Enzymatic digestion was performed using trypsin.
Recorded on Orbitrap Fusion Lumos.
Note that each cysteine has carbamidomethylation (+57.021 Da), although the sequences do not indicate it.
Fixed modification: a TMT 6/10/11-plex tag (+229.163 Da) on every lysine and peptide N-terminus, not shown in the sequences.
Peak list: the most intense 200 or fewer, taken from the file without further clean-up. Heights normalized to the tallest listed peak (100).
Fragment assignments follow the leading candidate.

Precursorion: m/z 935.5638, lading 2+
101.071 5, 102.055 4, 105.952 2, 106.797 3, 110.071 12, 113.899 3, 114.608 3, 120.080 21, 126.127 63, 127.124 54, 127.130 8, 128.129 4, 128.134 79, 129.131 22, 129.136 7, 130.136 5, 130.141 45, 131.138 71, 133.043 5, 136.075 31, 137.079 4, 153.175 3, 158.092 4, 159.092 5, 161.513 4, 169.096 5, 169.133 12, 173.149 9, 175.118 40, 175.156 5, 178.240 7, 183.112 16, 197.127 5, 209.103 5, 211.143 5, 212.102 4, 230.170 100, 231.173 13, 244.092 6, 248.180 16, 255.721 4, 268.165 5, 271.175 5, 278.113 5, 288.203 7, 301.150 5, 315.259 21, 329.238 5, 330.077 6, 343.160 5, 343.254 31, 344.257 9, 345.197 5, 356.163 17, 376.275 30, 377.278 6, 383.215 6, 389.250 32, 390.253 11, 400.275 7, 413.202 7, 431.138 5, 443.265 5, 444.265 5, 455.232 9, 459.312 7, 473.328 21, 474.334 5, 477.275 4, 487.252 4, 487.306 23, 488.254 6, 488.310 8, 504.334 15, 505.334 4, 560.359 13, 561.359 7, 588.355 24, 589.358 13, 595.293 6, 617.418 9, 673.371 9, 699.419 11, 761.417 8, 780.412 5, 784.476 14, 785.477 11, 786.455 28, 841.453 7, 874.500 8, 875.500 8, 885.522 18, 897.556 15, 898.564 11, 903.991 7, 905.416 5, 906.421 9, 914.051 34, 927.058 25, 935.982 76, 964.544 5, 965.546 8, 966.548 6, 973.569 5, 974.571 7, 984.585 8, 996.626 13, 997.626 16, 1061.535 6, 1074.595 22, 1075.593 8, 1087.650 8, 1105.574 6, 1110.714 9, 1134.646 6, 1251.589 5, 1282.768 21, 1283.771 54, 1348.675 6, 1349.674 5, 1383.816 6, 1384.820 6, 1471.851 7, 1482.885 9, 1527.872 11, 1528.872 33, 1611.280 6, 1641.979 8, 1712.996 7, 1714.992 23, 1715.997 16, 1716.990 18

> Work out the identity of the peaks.
230.170 is whole tag, 128.134 is reporter, 131.138 is reporter, 126.127 is reporter, 127.124 is reporter, 130.141 is reporter, 175.118 is y1, 389.250 is y3, 343.254 is b1, 927.058 is p-NH3 2+, 588.355 is b4, 487.306 is b3, 129.131 is reporter, 315.259 is a1, 1282.768 is y12, 997.626 is b8 isotope, 897.556 is b7, 784.476 is b6, 560.359 is a4, 589.358 is b4 isotope, 996.626 is b8, 231.173 is whole tag isotope, 390.253 is y3 isotope, 1527.872 is y15, 785.477 is b6 isotope, 898.564 is b7 isotope, 344.257 is b1 isotope, 761.417 is y7, 127.130 is reporter, 875.500 is y8 isotope, 488.310 is b3 isotope, 874.500 is y8, 459.312 is a3, 129.136 is reporter, 288.203 is y2, 561.359 is a4 isotope, 400.275 is b2, 1384.820 is y13 isotope, 1383.816 is y13, 973.569 is y9, 271.175 is y2-NH3, 130.136 is reporter, 343.160 is int GSTP, 128.129 is reporter, 487.252 is y4-NH3, 158.092 is y1-NH3

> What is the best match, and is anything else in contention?
IGSTPVLVLSGLDTIR - 99%

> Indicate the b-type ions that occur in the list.
b1, b2, b3, b4, b6, b7 and b8.